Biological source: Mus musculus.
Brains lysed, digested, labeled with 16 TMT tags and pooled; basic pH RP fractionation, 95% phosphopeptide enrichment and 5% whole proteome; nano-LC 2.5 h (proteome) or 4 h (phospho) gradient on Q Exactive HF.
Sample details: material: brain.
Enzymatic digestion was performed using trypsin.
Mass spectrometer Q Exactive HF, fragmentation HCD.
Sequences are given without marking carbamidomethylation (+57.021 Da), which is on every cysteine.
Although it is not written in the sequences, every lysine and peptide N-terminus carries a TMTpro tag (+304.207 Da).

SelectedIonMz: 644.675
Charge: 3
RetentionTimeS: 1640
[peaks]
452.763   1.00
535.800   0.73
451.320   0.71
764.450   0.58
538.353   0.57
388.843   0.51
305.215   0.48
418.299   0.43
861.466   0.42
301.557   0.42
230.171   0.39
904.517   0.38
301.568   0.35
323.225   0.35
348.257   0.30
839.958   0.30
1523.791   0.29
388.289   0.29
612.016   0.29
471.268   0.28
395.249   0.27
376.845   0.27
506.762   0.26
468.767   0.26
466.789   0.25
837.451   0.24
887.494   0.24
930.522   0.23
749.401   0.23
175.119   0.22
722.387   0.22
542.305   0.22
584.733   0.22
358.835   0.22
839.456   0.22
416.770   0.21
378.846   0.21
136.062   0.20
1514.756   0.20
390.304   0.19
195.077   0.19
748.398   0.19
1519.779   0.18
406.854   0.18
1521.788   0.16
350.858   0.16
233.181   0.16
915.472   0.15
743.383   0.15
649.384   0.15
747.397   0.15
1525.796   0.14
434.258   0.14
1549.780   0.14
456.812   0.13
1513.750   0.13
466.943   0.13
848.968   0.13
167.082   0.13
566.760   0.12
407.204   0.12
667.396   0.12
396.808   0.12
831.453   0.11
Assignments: 451.320 = y1 +K | 538.353 = y2 +S | 667.396 = y3 +E | 764.450 = y4 +P | 418.299 = b1 +I | 395.249 = b4++ +SQR | 904.517 = b5 +D | 452.763 = b5++ | 649.384 = y3-H2O | 930.522 = y6-H3PO4 | 887.494 = b5-NH3 | 535.800 = b7-H3PO4++ | 390.304 = a1 | 612.016 = prec-H3PO4+++ | 305.215 = cleaved tag
Candidate: ISQRDPS[Phospho]PESK
Reliability: 99%
Formula: C67[13C]14H137N18[15N]4O29P
Share of listed intensity explained: 37%
Protein: Polyhomeotic-like protein 3 (Phc3, Q8CHP6)
Location: 255-265
Species: Mus musculus